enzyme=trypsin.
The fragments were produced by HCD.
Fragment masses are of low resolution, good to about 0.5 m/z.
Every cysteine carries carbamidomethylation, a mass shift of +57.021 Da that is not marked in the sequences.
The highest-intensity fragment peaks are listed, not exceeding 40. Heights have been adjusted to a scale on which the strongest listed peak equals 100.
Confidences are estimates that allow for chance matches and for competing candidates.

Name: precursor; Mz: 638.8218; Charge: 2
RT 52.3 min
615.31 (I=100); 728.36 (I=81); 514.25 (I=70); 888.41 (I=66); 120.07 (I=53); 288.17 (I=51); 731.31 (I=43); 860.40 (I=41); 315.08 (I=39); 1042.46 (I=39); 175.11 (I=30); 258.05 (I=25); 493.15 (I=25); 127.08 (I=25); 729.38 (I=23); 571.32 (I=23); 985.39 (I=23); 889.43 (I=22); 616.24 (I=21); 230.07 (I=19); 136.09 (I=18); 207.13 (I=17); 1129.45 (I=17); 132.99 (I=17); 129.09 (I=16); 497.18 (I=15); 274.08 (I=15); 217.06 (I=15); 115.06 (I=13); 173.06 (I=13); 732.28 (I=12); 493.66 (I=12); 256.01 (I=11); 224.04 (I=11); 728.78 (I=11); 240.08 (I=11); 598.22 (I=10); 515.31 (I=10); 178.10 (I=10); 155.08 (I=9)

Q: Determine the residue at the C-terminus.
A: Arginine, symbol R.

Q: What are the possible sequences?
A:
- FSGPCITPEIR [confident]

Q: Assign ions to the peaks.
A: 175.11 y1; 207.13 a2; 217.06 b2-H2O; 274.08 b3-H2O; 288.17 y2; 493.15 y8++; 497.18 y4-NH3; 514.25 y4; 515.31 y4 isotope; 598.22 y5-NH3; 615.31 y5; 616.24 y5 isotope; 728.36 y6; 860.40 b8; 888.41 y7; 889.43 y7 isotope; 985.39 y8; 1042.46 y9; 1129.45 y10

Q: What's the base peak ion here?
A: It is y5 at m/z 615.31: the last 5 residues (TPEIR), charge 1+.

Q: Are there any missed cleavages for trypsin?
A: No site was missed.

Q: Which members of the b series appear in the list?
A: b8.